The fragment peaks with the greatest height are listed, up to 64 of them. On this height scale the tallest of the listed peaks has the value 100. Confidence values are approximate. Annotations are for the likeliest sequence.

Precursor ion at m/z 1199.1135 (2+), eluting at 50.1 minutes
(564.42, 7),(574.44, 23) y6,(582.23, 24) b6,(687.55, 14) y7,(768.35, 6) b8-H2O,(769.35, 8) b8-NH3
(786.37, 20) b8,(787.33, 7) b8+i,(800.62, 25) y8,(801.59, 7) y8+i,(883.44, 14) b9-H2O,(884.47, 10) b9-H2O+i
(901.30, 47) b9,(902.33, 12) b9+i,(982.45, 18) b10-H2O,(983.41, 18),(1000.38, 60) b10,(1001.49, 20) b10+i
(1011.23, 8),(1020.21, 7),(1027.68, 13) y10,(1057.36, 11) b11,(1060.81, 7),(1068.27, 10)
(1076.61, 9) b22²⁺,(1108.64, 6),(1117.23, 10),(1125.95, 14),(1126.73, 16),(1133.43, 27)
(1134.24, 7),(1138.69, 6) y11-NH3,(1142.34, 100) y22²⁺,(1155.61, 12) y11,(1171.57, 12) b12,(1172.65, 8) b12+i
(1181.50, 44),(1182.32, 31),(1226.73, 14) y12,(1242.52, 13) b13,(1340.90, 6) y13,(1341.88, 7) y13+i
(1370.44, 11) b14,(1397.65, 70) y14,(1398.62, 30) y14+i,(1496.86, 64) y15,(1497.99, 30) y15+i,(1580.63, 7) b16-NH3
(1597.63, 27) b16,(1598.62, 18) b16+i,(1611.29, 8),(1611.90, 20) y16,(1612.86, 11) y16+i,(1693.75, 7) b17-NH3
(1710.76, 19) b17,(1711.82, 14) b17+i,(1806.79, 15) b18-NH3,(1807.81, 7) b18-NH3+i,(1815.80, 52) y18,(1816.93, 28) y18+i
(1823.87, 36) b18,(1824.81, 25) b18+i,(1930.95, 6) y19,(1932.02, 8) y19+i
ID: GGHNTDGFDVGNAQNILISGAIVK
Confidence: 99%
Next best: n/a
Error: +1.7 ppm | Matched intensity: 83% | Bonds covered: 14 of 23 | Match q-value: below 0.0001 | Neutral mass: 2396.212 Da | Order taken from the database: H3-T5, G7-F8, N15-I16, S19-I22, V23-K24

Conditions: The sample was taken from Verticillium longisporum. The protease used was trypsin. Instrument: LTQ Orbitrap Velos (fragmentation by CID). Low-resolution MS/MS; allow 0.5 m/z on fragment masses.